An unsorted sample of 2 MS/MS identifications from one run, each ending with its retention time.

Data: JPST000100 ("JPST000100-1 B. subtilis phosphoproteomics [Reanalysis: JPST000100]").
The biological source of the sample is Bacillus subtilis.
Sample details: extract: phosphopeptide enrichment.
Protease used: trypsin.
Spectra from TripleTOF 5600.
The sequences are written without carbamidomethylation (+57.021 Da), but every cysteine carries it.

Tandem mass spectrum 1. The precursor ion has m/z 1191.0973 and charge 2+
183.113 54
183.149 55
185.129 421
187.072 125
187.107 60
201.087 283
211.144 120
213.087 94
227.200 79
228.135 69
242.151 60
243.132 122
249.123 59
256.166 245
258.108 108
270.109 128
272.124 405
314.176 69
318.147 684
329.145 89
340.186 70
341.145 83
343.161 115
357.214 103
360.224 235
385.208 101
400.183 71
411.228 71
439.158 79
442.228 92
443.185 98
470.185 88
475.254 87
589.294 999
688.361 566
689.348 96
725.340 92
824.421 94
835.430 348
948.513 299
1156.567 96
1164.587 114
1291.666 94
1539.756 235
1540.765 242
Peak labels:
| m/z | ion |
|---|---|
| 360.224 | y3 |
| 475.254 | y4 |
| 589.294 | y6 |
| 688.361 | y7 |
| 835.430 | y8 |
| 948.513 | y9 |
| 1539.756 | y14 |
| 185.129 | b2 |
| 256.166 | b3 |
| 385.208 | b4 |
| 725.340 | b8-H2O |
| 824.421 | b9-H2O |
| 357.214 | a4 |
| 187.072 | internal-GE |
| 201.087 | internal-AE |
| 249.123 | internal-TF |
| 258.108 | internal-EAG |
| 272.124 | internal-AAE |
| 329.145 | internal-DNV |
| 343.161 | internal-AAEA |
| 1540.765 | y14+i |
Call: LAAEAGETVTFEDVLFVGGDNVK
Conf.: 0.99
Retention time: 91.6 min

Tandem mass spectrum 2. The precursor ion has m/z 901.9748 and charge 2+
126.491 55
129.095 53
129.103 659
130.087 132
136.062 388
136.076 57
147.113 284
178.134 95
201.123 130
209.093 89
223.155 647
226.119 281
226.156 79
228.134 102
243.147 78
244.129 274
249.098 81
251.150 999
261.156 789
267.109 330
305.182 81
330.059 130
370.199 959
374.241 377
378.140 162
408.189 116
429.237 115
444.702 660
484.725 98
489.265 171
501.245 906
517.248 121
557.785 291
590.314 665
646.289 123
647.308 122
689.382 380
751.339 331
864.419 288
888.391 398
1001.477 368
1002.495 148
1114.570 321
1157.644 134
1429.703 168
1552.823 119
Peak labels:
| m/z | ion |
|---|---|
| 147.113 | y1 |
| 261.156 | y2 |
| 374.241 | y3 |
| 489.265 | y4 |
| 590.314 | y5 |
| 689.382 | y6 |
| 1157.644 | y11 |
| 251.150 | b2 |
| 517.248 | b4 |
| 646.289 | b5 |
| 888.391 | b8 |
| 444.702 | b8(2+) |
| 1001.477 | b9 |
| 501.245 | b9(2+) |
| 1114.570 | b10 |
| 557.785 | b10(2+) |
| 1429.703 | b13 |
| 129.103 | y1-H2O |
| 130.087 | y1-NH3 |
| 243.147 | y2-H2O |
| 244.129 | y2-NH3 |
| 370.199 | b3-H2O |
| 223.155 | a2 |
| 201.123 | internal-VT |
| 228.134 | internal-NL |
| 249.098 | internal-HE-H2O |
| 267.109 | internal-HE |
| 429.237 | internal-IVTD |
Call: HLHEEGANLIVTDINK
Conf.: 0.99
Retention time: 42.4 min